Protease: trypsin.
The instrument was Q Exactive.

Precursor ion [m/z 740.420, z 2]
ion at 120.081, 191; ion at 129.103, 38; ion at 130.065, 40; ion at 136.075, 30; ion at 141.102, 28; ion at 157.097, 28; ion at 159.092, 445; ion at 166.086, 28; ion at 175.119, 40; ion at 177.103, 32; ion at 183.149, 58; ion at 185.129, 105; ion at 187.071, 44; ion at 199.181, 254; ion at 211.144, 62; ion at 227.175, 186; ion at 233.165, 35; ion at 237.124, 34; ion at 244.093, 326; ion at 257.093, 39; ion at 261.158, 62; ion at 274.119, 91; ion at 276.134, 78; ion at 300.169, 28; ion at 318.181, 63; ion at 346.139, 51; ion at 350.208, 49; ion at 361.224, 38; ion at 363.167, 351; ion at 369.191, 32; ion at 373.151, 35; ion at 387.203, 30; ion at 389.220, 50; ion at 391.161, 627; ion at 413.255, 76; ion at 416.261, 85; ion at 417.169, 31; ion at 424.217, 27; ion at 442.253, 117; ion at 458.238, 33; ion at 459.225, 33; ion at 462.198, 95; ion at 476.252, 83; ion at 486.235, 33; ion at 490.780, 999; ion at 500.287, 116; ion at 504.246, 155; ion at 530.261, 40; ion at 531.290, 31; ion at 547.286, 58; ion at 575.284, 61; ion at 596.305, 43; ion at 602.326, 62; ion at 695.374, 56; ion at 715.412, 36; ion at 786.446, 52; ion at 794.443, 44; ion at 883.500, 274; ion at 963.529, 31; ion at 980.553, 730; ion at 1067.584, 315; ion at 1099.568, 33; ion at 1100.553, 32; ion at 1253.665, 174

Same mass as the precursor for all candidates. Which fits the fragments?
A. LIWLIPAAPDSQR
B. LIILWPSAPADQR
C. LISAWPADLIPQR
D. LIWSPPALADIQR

LIWSPPALADIQR, choice D.

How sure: 0.99
Fragment assignments: 175.119: y1, 416.261: y3, 531.290: y4, 602.326: y5, 715.412: y6, 786.446: y7, 883.500: y8, 442.253: y8(2+), 980.553: y9, 490.780: y9(2+), 1067.584: y10, 1253.665: y11, 227.175: b2, 413.255: b3, 500.287: b4, 963.529: y9-NH3, 199.181: a2, 185.129: int. AL, 187.071: int. AD, 274.119: int. WS, 300.169: int. IW, 369.191: int. IWS-H2O, 387.203: int. IWS, 159.092: W immonium